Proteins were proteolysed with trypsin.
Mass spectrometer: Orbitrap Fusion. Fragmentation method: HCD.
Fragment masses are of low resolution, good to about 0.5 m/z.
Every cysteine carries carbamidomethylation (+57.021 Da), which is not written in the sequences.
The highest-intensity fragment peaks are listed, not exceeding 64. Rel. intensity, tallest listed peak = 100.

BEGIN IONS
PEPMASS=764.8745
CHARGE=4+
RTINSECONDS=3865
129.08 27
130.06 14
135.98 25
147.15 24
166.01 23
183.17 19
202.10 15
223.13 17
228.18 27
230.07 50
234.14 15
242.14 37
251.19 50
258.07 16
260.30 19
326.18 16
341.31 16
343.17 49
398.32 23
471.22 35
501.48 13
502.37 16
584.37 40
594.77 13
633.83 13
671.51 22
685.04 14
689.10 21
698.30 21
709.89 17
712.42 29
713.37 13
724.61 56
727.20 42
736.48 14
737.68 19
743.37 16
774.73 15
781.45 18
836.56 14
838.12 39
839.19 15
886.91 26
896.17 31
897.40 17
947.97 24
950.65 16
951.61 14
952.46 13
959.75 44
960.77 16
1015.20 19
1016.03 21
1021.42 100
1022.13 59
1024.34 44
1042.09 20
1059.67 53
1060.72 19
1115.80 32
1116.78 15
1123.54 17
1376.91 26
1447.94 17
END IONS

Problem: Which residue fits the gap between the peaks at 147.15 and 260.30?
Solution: Difference 113.15, in line with leucine or isoleucine (L/I) (residue mass 113.08).

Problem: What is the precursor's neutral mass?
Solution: That works out to 3055.469 Da: (m/z − 1.00728) × 4.

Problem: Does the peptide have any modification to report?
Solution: No.

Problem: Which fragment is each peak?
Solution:
y1 +K 147.15
y2 +I 260.30
y4 +QL 501.48
y4^2 251.19
y11^2 689.10
y12^2 +A 724.61
y14^2 +NL 838.12
y16^2 +QD 959.75
y17^2 +E 1024.34
y18^2 +A 1059.67
y19^2 +Q 1123.54
b2 +ND 230.07
b3 +L 343.17
b4 +Q 471.22
b5 +L 584.37
b6 +Q 712.42
y1-18 129.08
y2-18 242.14
y16-18^2 950.65
y17-18^2 1015.20
b3-17 326.18
a2 202.10
b6+i 713.37

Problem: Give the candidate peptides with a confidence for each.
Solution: NDLQLQVQAEQDNLADAEERCDQLIK, very strong

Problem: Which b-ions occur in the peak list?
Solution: b2, b3, b4, b5 and b6.

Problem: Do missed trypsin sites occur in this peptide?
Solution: 1, after R20.